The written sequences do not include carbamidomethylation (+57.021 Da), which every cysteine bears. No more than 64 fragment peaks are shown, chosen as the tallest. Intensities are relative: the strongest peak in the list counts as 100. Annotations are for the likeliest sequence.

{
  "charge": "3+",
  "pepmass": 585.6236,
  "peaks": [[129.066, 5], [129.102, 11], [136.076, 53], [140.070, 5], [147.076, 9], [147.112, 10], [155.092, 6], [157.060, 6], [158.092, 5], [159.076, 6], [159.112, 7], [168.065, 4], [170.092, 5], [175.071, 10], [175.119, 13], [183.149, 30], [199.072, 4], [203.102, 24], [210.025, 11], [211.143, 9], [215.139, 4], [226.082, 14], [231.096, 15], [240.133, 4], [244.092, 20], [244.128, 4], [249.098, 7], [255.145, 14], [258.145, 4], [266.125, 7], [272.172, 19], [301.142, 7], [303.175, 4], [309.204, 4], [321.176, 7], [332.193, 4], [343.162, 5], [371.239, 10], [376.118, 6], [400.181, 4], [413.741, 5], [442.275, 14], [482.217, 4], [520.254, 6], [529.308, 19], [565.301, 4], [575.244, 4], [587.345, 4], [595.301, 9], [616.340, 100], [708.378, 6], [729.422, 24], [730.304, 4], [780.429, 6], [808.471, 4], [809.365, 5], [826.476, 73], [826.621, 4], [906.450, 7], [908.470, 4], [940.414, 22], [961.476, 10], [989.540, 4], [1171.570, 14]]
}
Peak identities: 175.119 (y1 +R); 272.172 (y2 +P); 371.239 (y3 +V); 442.275 (y4 +A); 529.308 (y5 +S); 616.340 (y6 +S); 729.422 (y7 +I); 826.476 (y8 +P); 413.741 (y8(2+)); 989.540 (y9 +Y); 175.071 (b2 +SS); 158.092 (y1-17); 255.145 (y2-17); 808.471 (y8-18); 157.060 (b2-18); 244.092 (b3-18); 343.162 (b4-18); 400.181 (b5-18); 147.076 (a2); 159.076 (SA internal); 183.149 (PI-28 internal); 211.143 (PI internal); 240.133 (SAV-18 internal); 244.128 (SVG internal); 258.145 (SAV internal); 136.076 (imm. Y)
Interpretation: SSSVGSSSSYPISSAVPR [0.99]
Mods: none
Molecular formula: C73H119N21O29
Mass error: +0.4 ppm
Explained intensity: 62%
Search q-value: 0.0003
Protein's organism: Rattus norvegicus
Neutral mass: 1753.849 Da
Order not fixed by the main ion series: S3-S9

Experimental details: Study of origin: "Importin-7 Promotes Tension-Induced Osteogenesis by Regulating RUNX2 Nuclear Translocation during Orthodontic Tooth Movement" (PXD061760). In terms of species, the sample is from Rattus norvegicus. Experimental condition: material: bone marrow mesenchymal stem cells (lysate); pull-down: anti-IPO7 antibody; extract: immunoprecipitate. The peptides result from digestion with trypsin. Measured on Q Exactive. Note that fragments of known charge are reported as if singly charged.